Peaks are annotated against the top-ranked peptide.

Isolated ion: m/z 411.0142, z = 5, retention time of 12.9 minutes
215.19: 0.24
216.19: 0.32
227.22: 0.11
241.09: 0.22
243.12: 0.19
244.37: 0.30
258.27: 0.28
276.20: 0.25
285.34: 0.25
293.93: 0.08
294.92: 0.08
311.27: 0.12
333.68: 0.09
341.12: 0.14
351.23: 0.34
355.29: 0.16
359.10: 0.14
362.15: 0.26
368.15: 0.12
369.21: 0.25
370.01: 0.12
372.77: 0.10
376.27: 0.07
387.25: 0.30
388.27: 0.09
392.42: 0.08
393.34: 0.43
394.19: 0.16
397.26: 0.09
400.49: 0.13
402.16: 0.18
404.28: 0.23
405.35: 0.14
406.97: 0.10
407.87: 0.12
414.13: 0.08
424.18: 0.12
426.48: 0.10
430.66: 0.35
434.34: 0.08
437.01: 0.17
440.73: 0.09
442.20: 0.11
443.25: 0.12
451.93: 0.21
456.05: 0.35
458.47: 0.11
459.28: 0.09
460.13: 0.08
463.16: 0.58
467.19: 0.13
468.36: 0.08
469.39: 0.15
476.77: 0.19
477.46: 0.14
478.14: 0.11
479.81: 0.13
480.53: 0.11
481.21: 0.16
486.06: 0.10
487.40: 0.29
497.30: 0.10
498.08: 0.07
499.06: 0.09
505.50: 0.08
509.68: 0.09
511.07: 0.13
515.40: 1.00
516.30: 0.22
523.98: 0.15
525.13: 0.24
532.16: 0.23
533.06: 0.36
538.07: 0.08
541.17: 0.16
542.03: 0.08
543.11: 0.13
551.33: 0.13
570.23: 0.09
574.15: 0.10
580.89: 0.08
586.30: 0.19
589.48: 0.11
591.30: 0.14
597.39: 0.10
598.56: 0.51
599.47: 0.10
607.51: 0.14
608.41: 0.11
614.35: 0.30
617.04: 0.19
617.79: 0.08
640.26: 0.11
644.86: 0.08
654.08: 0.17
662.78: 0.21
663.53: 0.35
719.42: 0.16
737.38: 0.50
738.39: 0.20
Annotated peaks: 362.15 [y_3]; 387.25 [b_3]; 388.27 [b_3 isotope]; 515.40 [b_4]; 516.30 [b_4 isotope]; 598.56 [y_10++]; 614.35 [b_5]; 640.26 [y_5]; 719.42 [y_12++ or y_6-H2O]; 737.38 [y_6]; 738.39 [y_6 isotope]
Call: TREQVLEDQSKPYDSKK
Confidence in the match: 99%
Alternative assignments: -
Chemical formula: C87H143N25O32
Precursor mass error: +0.7 ppm
Cleavages seen: 7 of 16
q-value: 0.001
Protein match: Myosin-4 (unc-54, P02566)
Observed mass: 2050.035 Da

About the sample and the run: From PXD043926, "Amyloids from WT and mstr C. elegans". Organism(s): Caenorhabditis elegans. The study profiles the amyloid proteome of Caenorhabditis elegans, comparing wild-type (N2) worms with an mstr strain. Amyloids were enriched from young adult worms and analysed by bottom-up proteomics. The sample: strain: N2; genotype: wild type; material: whole worms; time: young adult; extract: amyloid enrichment (water-recovered, NaCl-precipitated insoluble fraction). Proteins were subjected to digestion with trypsin. Run on Orbitrap Fusion Lumos, fragmented with HCD. Low-resolution MS/MS; allow 0.5 m/z on fragment masses.